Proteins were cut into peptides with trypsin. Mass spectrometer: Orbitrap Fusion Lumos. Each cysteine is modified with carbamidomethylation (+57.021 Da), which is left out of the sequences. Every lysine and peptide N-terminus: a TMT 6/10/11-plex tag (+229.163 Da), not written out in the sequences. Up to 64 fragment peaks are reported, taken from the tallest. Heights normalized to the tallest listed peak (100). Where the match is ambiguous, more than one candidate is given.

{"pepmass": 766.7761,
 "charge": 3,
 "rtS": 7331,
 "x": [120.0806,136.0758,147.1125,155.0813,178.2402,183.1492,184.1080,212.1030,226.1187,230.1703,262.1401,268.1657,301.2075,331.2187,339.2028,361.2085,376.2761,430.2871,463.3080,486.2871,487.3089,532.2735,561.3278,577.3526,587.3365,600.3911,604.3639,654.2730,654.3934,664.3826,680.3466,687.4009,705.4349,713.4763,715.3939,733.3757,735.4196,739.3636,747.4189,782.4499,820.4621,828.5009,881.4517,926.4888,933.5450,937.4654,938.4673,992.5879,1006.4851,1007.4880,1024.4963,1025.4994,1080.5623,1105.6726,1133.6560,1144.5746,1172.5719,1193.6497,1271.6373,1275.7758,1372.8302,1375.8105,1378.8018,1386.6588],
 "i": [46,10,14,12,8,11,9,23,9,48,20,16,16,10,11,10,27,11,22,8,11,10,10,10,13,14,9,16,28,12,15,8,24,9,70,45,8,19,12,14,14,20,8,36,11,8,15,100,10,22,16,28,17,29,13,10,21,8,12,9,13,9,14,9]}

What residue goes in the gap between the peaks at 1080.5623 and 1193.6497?
Delta = 113.0874; match: leucine or isoleucine (L/I) (residue mass 113.0841).

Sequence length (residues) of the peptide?
20 residues in total.

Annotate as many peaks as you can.
y6 654.3934 | y7 782.4499 | y9 992.5879 | y10 1105.6726 | y12 1275.7758 | y13 1372.8302 | b1 301.2075 | b3 486.2871 | b4 587.3365 | b5 715.3939 | b7 926.4888 | b9 1080.5623 | b10 1193.6497 | y14-NH3(2+) 735.4196 | a5 687.4009 | internal PGI 268.1657 | internal PIQ 339.2028 | whole tag 230.1703

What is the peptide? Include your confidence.
- AGQTQPNPGILPIQPALTPR, very strong

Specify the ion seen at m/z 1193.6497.
At m/z 1193.6497: b10, corresponding to the first 10 residues (AGQTQPNPGI), charge 1+.

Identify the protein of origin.
AP2-associated protein kinase 1 (AAK1, A0ABI7ZE85), residues 372 to 391.